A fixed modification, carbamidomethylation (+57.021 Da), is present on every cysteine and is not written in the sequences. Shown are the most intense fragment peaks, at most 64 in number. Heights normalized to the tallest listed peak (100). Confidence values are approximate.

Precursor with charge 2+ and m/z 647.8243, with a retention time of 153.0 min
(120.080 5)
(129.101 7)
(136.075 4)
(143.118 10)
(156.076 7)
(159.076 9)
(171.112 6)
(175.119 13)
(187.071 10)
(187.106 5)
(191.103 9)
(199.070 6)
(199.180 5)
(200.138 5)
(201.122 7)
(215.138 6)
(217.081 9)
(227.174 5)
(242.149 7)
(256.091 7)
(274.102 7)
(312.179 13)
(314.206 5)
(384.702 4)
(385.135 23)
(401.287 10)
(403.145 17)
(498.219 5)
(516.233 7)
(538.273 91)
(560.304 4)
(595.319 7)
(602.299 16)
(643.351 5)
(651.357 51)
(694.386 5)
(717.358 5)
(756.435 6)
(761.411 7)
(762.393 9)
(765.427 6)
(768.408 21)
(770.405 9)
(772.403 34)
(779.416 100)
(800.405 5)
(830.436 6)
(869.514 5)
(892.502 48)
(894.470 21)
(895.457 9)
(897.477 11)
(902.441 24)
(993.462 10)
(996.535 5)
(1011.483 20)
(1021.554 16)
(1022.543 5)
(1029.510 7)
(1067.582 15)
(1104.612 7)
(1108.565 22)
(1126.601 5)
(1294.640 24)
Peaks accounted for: 175.12 (y1 +R), 312.18 (y2 +H), 538.27 (y4 +PE), 651.36 (y5 +L), 779.42 (y6 +Q), 892.50 (y7 +I), 1021.55 (y8 +E), 1108.57 (y9 +S), 187.07 (b2 +DA), 274.10 (b3 +S), 403.15 (b4 +E), 516.23 (b5 +I), 761.41 (y6-H2O), 762.39 (y6-NH3), 256.09 (b3-H2O), 385.14 (b4-H2O), 498.22 (b5-H2O), 159.08 (a2), 1294.64 (p), 199.07 (int SE-H2O), 217.08 (int SE), 242.15 (int IQ)
Top candidate: DASEIQLPEHR
Match confidence: low
Alternatives: DASEIQIPEHR - low
Precursor neutral mass: 1293.634 Da

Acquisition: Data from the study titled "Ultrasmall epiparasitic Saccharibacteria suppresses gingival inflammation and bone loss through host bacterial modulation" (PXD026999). The sample originates from Schaalia odontolytica. Recorded for this sample: material: cell wall; medium: brain heart infusion (BHI) broth; time: 24 h growth; extract: mutanolysin-released cell wall proteins. Enzymatic digestion was performed using trypsin. These spectra were measured on Orbitrap Fusion.